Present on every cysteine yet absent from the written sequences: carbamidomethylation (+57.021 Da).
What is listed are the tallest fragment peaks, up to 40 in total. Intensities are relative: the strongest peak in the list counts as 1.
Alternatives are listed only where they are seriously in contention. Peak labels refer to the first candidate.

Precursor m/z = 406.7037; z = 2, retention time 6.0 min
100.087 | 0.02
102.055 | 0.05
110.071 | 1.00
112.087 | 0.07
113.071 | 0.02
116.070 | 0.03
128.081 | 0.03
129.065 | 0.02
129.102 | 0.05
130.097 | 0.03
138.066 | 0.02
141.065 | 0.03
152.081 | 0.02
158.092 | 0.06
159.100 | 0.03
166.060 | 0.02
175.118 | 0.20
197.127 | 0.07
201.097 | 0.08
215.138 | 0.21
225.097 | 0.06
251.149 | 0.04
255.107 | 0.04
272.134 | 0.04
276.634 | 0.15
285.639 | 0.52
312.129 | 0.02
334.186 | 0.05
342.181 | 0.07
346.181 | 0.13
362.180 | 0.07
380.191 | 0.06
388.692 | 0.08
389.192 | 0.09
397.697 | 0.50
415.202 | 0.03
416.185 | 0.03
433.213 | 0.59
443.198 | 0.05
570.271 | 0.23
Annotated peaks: a1 102.055, immonium H 110.071, immonium R-NH3 112.087, y1-NH3 158.092, y1 175.118, a2 215.138, int. HS 225.097, int. LH 251.149, y2-NH3 272.134, y5-H2O^2+ 276.634, y5^2+ 285.639, y6^2+ 342.181, y3 346.181, b3-H2O 362.180, b3 380.191, precursor-H2O^2+ 397.697, y4-H2O 415.202, y4-NH3 416.185, y4 433.213, y5 570.271
Top hit: ELHSGNR
ID confidence: 0.99
Modified residues: none
Matched intensity: 83%
Backbone bonds with an ion: 5 of 6
Observed mass: 811.393 Da

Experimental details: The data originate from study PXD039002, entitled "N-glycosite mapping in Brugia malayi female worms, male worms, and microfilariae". organism=Brugia malayi. The sample: material: whole worms; time: adult male; treatment: PNGase F deglycosylation in 18O water; extract: total tryptic peptides (no enrichment). Digestion: trypsin. Spectra were acquired on Q Exactive.